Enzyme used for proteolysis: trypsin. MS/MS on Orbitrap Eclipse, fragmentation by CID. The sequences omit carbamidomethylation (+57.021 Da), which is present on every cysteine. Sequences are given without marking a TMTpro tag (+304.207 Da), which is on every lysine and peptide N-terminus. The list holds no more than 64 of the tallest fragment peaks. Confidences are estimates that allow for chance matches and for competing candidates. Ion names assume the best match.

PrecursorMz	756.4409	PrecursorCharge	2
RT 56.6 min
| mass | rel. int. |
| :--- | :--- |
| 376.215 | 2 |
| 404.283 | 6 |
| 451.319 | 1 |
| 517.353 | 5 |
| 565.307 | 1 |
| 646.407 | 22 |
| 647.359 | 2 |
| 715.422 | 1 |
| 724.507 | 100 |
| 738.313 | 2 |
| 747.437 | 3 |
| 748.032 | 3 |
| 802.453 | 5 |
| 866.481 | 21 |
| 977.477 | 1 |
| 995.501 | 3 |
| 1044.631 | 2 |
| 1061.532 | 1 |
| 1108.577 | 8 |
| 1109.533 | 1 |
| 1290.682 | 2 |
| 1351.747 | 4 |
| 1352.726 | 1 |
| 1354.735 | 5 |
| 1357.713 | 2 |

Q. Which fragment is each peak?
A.
- b1, 404.28
- y1, 451.32
- b2, 517.35
- b3, 646.41
- p-H2O^2, 747.44
- y5, 866.48
- y6-H2O, 977.48
- y6, 995.50
- b7, 1061.53
- y7, 1108.58

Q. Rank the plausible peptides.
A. VLEPGM[+15.9949]NK
Chance of being right: 0.99

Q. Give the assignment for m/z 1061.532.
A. m/z 1061.532, ion b7, the first 7 residues (VLEPGMN), charge 1+.

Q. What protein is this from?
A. SD-repeat containing protein B domain-containing protein (KY5_0206c, A0A291Q152), residues 67 to 74.

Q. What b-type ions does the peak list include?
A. b1, b2, b3 and b7.

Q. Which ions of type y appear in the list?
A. y1, y5, y6 and y7.